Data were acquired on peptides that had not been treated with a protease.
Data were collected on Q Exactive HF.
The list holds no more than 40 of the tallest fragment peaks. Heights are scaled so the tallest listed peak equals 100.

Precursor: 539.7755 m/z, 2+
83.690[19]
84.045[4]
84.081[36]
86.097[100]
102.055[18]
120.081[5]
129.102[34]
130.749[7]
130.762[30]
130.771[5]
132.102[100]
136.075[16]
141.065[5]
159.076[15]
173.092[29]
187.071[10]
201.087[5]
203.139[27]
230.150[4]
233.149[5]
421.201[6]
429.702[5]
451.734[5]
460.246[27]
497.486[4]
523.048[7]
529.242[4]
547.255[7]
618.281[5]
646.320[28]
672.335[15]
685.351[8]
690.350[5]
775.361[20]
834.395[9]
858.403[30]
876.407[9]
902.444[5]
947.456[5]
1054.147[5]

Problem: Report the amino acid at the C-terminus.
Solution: Leucine or isoleucine, symbol L/I.

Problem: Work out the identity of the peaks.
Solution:
y1: 132.10
y2: 203.14
b2: 187.07
b5: 547.26
b6: 646.32
b7: 775.36
b8: 876.41
b9: 947.46
b5-H2O: 529.24
b8-H2O: 858.40
b8-H2O++: 429.70
a2: 159.08
internal TA: 173.09
internal TK: 230.15
imm. E-H2O: 84.05
imm. K-NH3: 84.08
imm. L/I: 86.10
imm. E: 102.06

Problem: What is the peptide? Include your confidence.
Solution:
  GETKMVETAL: almost certain

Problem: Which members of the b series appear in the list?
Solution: b2, b5, b6, b7, b8 and b9.

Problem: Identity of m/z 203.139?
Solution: m/z 203.139 represents y2, namely the last 2 residues (AL), charge 1+.